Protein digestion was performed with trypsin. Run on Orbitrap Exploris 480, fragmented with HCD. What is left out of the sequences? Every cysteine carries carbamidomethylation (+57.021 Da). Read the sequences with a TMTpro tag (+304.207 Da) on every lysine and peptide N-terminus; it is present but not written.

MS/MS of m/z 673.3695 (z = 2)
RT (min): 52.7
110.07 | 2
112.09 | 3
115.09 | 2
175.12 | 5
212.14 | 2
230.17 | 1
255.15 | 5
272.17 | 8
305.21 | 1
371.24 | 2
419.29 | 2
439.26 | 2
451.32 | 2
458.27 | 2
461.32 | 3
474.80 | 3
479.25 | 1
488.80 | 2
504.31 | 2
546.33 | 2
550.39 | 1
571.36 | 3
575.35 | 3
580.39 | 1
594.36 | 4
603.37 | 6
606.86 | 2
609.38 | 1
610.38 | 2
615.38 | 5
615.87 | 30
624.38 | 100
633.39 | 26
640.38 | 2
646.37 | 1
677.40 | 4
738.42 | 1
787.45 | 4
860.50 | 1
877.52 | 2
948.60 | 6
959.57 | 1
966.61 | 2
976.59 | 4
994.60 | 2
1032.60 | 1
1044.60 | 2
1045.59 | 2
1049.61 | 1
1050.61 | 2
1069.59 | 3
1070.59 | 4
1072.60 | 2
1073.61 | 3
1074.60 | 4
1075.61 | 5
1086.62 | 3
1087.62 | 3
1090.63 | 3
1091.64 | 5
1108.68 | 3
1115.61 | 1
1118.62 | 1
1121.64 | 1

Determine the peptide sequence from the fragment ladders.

Converting the precursor at m/z 673.3695 (2+) to neutral mass gives 1344.724 Da.

y series, read from the C-terminus, beginning at water plus a proton (19.018):
y1 175.12: +156.10 = R
y2 272.17: +97.05 = P
y3 371.24: +99.07 = V
y4 458.27: +87.03 = S
y5 571.36: +113.09 = L/I
Remainder from the last y ion to MH+: 774.37 = a gap, left open

What the steps support is [gap 774.37]LSVPR; they leave the rest open. L is written for L/I.

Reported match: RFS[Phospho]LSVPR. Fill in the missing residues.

- [TMTpro]-RFS[Phospho]: calculated 774.375, observed 774.37
Its calculated mass is 1344.724 Da, and the precursor gives 1344.724.

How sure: 0.99
Identified fragments:
112.09: imm. R-NH3
175.12: y1
255.15: y2-NH3
272.17: y2
305.21: whole tag
371.24: y3
439.26: b5-H3PO4 2+
458.27: y4
461.32: b1
479.25: b5-H2O 2+
488.80: b6-H3PO4 2+
571.36: y5
580.39: a2
624.38: precursor-H3PO4 2+
640.38: y6-H3PO4
677.40: b3-H3PO4
787.45: y7-H3PO4
877.52: b5-H3PO4
976.59: b6-H3PO4